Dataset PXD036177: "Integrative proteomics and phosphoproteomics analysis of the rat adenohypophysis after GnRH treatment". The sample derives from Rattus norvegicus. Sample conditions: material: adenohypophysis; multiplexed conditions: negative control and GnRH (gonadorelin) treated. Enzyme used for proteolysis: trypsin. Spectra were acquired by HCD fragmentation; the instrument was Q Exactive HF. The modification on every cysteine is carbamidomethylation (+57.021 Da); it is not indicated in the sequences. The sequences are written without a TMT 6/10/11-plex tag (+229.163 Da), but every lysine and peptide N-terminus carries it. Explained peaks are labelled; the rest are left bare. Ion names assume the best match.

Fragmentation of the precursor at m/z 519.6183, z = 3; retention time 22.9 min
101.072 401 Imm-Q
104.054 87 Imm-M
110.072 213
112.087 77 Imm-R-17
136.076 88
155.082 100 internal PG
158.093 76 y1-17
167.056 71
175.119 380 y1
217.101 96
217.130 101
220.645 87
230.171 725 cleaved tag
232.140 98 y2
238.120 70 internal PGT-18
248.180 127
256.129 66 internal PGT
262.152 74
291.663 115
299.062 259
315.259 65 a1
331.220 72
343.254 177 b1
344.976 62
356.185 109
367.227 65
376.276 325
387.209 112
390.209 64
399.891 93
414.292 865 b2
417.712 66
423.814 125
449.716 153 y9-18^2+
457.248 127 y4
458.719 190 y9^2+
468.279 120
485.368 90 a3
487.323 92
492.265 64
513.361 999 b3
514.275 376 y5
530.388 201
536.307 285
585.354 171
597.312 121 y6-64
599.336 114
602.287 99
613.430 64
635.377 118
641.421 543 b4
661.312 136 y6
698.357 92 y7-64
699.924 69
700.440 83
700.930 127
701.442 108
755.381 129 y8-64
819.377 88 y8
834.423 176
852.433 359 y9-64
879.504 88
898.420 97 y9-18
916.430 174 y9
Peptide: IAVQPGTM[Oxidation]GPQGR (high, 99%)
Formula: C63[13C]4H114N19[15N]O20S; Monoisotopic mass: 1555.8344 Da; Explained intensity: 61%; Bond coverage: 10 of 12; Taxon: Rattus norvegicus; Measured neutral mass: 1555.833 Da; Stretches of unproven order: G6-T7, P10-Q11